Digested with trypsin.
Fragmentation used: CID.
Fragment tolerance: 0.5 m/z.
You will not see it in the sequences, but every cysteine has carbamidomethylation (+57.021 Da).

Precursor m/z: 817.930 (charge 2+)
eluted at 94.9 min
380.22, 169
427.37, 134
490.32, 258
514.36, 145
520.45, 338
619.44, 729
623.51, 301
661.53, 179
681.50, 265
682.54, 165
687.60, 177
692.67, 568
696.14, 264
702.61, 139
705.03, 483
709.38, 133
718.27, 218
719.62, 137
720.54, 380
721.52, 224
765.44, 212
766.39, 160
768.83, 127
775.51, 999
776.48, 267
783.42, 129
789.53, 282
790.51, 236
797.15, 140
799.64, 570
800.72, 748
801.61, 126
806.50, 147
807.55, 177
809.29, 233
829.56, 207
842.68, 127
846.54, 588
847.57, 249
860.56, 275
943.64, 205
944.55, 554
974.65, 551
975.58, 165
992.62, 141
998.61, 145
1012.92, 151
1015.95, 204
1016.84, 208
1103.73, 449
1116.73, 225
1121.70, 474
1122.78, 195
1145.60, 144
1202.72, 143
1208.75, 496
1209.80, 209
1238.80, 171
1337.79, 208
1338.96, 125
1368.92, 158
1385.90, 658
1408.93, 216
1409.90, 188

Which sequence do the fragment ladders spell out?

The precursor, m/z 817.930 with charge state 2+, has neutral mass 1633.845 Da.

The y series goes from the C-terminus, and its starting value is water plus a proton (19.018):
y? 490.32: +471.30 = unidentified residues
y? 619.44: +129.12 = E
y? 775.51: +156.07 = tentatively R, or G + V, order unknown
y? 846.54: +71.03 = A
y? 974.65: +128.11 = K/Q
y? 1121.70: +147.05 = F
y? 1208.75: +87.05 = S
y? 1337.79: +129.04 = E
y? 1408.93: +71.14 = A
Gap from the last y ion to MH+: 225.92 = tentatively E + P, or L/I + L/I, order unknown

b series, reading in from the N-terminus, initial value a proton (1.007):
b? 427.37: +426.36 = unidentified residues
b? 514.36: +86.99 = S
b? 661.53: +147.17 = F
b? 789.53: +128.00 = K/Q
b? 860.56: +71.03 = A
b? 1145.60: +285.04 = tentatively E + R, or V + W, order unknown
Gap between the last b ion and the whole peptide (MH+, less water): 471.24 = unidentified residues

Putting the steps together: [225.92]AESF(K/Q)A[156.07]E[471.30]. This is not a full sequence.

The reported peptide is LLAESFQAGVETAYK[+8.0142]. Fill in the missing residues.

225.92 Da is LL, whose residues add up to 226.168.
156.07 Da is GV, whose residues add up to 156.090.
471.30 Da is TAYK[+8.0142], whose residues add up to 471.257.
Whole peptide: calculated 1633.844 Da, measured 1633.845.

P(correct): 99%
Annotation:
490.32 → y4
619.44 → y5
775.51 → y7
846.54 → y8
974.65 → y9
1121.70 → y10
1208.75 → y11
1337.79 → y12
1408.93 → y13
705.03 → y13^2+
427.37 → b4
514.36 → b5
661.53 → b6
789.53 → b7
860.56 → b8
1145.60 → b11
829.56 → y8-NH3
998.61 → b10-H2O
809.29 → prec-H2O^2+
776.48 → y7 13C
847.57 → y8 13C
975.58 → y9 13C
1122.78 → y10 13C
1209.80 → y11 13C
1338.96 → y12 13C
1409.90 → y13 13C